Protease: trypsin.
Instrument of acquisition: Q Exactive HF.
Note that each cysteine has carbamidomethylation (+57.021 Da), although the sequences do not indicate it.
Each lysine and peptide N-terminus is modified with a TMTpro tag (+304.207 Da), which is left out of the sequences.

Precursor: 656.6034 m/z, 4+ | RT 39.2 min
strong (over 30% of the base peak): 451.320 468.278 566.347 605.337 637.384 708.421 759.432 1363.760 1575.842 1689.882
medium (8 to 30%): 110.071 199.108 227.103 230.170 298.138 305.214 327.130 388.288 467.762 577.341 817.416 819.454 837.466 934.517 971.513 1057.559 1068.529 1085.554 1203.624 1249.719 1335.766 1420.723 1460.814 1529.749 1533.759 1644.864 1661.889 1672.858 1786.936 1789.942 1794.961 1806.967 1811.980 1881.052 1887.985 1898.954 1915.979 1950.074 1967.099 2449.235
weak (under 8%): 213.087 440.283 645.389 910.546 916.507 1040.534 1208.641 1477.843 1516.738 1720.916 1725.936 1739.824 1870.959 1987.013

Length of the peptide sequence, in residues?
The peptide has 15 residues.

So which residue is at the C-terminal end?
The residue is lysine (K).

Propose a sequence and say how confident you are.
YHPDKNPDNPEAADK, 99%

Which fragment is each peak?
ion	m/z
y1	451.320
y2	566.347
y3	637.384
y4	708.421
y5	837.466
y6	934.517
y6++	467.762
b1	468.278
b2	605.337
b4	817.416
b5	1249.719
b6	1363.760
b7	1460.814
b8	1575.842
b9	1689.882
b10	1786.936
b11	1915.979
b12	1987.013
y5-H2O	819.454
y6-H2O	916.507
y11-NH3	1789.942
b9-NH3	1672.858
b11-NH3	1898.954
a1	440.283
a2	577.341
a6	1335.766
a9	1661.889
a11	1887.985
int. PE-CO	199.108
int. PD	213.087
int. PE	227.103
int. PEA	298.138
int. NPD	327.130
int. PDK	645.389
int. PDKN	759.432
int. PDKNPD	971.513
H immonium	110.071
whole tag	305.214